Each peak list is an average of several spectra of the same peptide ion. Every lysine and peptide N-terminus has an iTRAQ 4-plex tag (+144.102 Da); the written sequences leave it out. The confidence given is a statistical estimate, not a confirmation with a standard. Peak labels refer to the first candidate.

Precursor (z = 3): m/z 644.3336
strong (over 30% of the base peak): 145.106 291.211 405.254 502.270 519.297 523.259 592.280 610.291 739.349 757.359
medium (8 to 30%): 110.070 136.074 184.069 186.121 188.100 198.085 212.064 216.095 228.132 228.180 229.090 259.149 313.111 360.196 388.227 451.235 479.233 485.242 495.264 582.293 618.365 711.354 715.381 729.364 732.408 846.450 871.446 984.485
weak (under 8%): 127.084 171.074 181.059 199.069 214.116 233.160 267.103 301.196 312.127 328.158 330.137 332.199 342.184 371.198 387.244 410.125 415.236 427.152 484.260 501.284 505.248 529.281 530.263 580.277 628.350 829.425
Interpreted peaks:
291.211 → y1 +K
405.254 → y2 +N
519.297 → y3 +N
618.365 → y4 +V
732.408 → y5 +N
846.450 → y6 +N
259.149 → b1 +N
360.196 → b2 +T
523.259 → b3 +Y
610.291 → b4 +S
757.359 → b5 +F
984.485 → b7 +IN
387.244 → y2-18
388.227 → y2-17
501.284 → y3-18
502.270 → y3-17
715.381 → y5-17
829.425 → y6-17
342.184 → b2-18
505.248 → b3-18
592.280 → b4-18
739.349 → b5-18
332.199 → a2
495.264 → a3
582.293 → a4
729.364 → a5
186.121 → int. NV-28
188.100 → int. NT-28
198.085 → int. NT-18
214.116 → int. NV
216.095 → int. NT
228.132 → int. IN
229.090 → int. NN
312.127 → int. NTN-18
328.158 → int. NNV
330.137 → int. NTN
136.074 → Y immonium
145.106 → cleaved tag
Top candidate: NTYSFINTNNVNNK
Match confidence: 0.99
Runners-up: none in contention
PTMs: only the fixed ones; Formula: C78[13C]6H131N23[15N]2O27; Monoisotopic mass: 1929.9788 Da; Share of listed intensity explained: 82%; Cleavages seen: 12 of 13; Stretches of unproven order: I6-N7

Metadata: Biological source: Plasmodium falciparum. How were the ions fragmented? By HCD.